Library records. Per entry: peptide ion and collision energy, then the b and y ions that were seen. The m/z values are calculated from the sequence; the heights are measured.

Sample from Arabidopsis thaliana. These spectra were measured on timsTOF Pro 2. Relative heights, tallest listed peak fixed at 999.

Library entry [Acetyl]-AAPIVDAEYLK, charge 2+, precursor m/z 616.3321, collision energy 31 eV
(395.229,185) b4+
(423.260,386) y3+
(623.340,999) y5+
(738.367,319) y6+
(837.435,625) y7+
(950.519,201) y8+
(1047.572,285) y9+

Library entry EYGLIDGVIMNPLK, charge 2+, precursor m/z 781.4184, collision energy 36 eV
(350.135,999) b3+
(357.250,794) y3+
(463.219,748) b4+
(602.333,437) y5+
(715.417,344) y6+
(814.486,715) y7+
(871.507,695) y8+
(986.534,602) y9+
(1099.618,933) y10+

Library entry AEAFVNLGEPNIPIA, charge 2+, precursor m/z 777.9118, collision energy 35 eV
(300.192,365) y3+
(413.276,999) y4+
(419.193,449) b4+
(518.261,307) b5+
(624.372,502) y6+
(745.388,312) b7+
(802.409,391) b8+
(810.436,391) y8+
(931.452,465) b9+
(1142.548,455) b11+
(1255.632,507) b12+

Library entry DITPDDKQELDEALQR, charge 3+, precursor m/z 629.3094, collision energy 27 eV
(229.118,522) b2+
(330.166,504) b3+
(487.299,340) y4+
(551.280,459) y9++
(578.280,568) b10++
(616.341,504) y5+
(672.841,545) y11++
(730.355,509) y12++
(731.368,500) y6+
(778.881,254) y13++
(829.405,999) y14++
(1101.553,100) y9+